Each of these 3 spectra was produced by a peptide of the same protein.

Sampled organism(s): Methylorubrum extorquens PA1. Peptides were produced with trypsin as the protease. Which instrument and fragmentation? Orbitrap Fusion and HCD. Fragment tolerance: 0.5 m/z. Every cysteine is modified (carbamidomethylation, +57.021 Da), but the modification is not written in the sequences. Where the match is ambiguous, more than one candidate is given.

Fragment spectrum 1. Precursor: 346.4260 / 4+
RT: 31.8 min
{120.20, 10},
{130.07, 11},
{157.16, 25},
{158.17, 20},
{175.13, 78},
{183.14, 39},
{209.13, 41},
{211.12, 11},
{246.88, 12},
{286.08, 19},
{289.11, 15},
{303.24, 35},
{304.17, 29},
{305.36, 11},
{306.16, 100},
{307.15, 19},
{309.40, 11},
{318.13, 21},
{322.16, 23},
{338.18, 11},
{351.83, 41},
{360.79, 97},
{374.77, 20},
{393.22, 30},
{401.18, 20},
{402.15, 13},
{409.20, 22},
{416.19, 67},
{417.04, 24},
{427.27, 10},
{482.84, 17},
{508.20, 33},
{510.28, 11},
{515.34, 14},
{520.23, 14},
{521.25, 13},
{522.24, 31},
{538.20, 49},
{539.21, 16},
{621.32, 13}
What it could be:
  EDRHPITDIMR: 0.99
Peak annotations: y1 175.13 | y2 306.16 | b3 401.18 | b4 538.20 | y1-H2O 157.16 | y2-NH3 289.11 | b4-H2O 520.23 | y5(2+) or b5(2+) 318.13 | y6(2+) or b6(2+) 374.77 | b8(2+) or y8-H2O(2+) 482.84

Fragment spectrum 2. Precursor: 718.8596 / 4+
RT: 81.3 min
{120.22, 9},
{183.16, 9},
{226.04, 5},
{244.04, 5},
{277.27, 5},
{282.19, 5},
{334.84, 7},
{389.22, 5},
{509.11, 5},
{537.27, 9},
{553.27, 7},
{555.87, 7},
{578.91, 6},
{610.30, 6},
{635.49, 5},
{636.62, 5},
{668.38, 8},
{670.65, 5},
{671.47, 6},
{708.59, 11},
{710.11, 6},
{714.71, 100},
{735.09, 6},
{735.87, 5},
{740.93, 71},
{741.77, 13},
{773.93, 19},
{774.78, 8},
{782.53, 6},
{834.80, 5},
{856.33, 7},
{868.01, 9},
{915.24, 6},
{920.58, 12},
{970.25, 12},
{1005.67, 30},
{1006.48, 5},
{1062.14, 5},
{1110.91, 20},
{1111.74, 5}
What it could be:
  QDYFVPLAVEEGREDETLLDHAVAR: 0.99
Peak annotations: y5 553.27 | y5(2+) 277.27 | y6 668.38 | y6(2+) 334.84 | y13(3+) 509.11 | y16(2+) 920.58 | y17(2+) 970.25 | y18(2+) 1005.67 | y19(2+) 1062.14 | y19(3+) 708.59 | y20(2+) 1110.91 | y20(3+) 740.93 | y21(3+) 773.93 | b2 244.04 | y14-H2O(2+) 782.53 | b2-H2O 226.04 | b3-H2O 389.22 | b4-NH3 537.27 | parent-H2O(4+) 714.71 | immonium F 120.22

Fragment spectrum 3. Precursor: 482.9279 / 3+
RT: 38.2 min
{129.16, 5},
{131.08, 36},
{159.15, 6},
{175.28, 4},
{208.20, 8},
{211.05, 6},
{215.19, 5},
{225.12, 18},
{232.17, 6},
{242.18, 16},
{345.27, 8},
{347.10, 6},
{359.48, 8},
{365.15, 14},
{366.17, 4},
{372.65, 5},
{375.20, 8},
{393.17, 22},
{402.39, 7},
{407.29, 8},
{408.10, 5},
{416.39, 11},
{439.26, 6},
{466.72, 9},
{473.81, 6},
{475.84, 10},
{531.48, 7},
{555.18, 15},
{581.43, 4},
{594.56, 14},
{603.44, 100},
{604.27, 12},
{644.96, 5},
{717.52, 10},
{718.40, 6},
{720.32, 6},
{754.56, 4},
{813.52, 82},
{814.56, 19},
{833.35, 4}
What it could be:
  LQPGTHPEIEIGR: 0.99
Peak annotations: y1 175.28 | y2 232.17 | y3 345.27 | y7 813.52 | y7(2+) 407.29 | y8(2+) 475.84 | y10(2+) 555.18 | y11(2+) 603.44 | b2 242.18 | y2-NH3 215.19 | y8-H2O(2+) 466.72 | y11-H2O(2+) 594.56 | b2-NH3 225.12 | y7 M+1 814.56

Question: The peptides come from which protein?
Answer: Maltokinase (treS, A0A1S1P8L9).

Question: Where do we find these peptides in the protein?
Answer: EDRHPITDIMR (284-294), QDYFVPLAVEEGREDETLLDHAVAR (639-663), LQPGTHPEIEIGR (748-760).

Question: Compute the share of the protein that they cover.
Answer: Sequence coverage is 5% (49 of 1088 residues).